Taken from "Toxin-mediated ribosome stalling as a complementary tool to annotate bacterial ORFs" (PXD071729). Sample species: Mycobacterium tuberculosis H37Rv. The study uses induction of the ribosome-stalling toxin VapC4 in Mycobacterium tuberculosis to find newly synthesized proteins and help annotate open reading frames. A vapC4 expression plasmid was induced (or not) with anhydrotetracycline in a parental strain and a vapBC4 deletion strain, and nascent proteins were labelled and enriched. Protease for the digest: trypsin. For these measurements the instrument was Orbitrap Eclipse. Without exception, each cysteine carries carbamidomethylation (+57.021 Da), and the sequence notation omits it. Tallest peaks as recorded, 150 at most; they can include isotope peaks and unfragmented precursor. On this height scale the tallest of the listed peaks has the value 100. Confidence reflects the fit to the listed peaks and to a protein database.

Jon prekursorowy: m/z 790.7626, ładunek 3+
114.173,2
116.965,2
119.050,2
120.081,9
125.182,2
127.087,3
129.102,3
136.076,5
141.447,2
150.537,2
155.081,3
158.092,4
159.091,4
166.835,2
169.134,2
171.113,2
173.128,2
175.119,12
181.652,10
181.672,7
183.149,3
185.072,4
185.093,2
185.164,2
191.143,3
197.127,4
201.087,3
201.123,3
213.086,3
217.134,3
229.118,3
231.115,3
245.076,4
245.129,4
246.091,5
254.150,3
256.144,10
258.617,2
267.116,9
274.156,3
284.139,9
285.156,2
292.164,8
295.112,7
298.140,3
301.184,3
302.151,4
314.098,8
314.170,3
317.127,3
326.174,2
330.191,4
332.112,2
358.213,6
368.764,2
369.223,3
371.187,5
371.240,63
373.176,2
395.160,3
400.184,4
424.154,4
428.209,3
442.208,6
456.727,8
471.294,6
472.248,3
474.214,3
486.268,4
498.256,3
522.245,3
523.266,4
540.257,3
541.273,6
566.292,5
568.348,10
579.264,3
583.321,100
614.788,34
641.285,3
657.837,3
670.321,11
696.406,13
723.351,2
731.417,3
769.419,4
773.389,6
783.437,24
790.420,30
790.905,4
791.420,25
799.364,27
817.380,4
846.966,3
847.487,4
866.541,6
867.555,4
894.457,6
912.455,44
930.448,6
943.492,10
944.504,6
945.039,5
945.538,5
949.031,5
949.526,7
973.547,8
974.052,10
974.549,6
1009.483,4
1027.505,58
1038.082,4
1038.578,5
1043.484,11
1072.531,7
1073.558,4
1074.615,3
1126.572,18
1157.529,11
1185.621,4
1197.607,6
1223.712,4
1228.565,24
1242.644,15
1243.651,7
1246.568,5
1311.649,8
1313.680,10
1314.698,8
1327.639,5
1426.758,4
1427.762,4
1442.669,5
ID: DSIGTPFLLLAGLEPDLKWER, probable, 90%
Elemental formula: C110H172N26O32; Mass error: +1.2 ppm; Backbone bonds with an ion: 10 of 20; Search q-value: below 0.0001; Taxon: Mycobacterium tuberculosis; Precursor neutral mass: 2369.266 Da
Peak assignments:
120.081	Imm-F
158.092	y1-NH3
159.091	Imm-W
175.119	y1
298.140	b3-H2O
373.176	b4
472.248	y7^2+
474.214	b5
731.417	y5
943.492	y7
949.031	y16^2+
949.526	y16^2+ isotope
1072.531	y8
1185.621	y9
1242.644	y10
1243.651	y10 isotope
1313.680	y11
1426.758	y12
1427.762	b14
Apparently also in the isolation window: WVASVEELM(+15.99)NAVDESIPDPVR, 3+, precursor 791.39. Ions: y3 371.240, y5 583.321, y7 783.437, y9 1027.505, y10 1126.572, y11 1197.607, b11 1246.568, y12 1311.649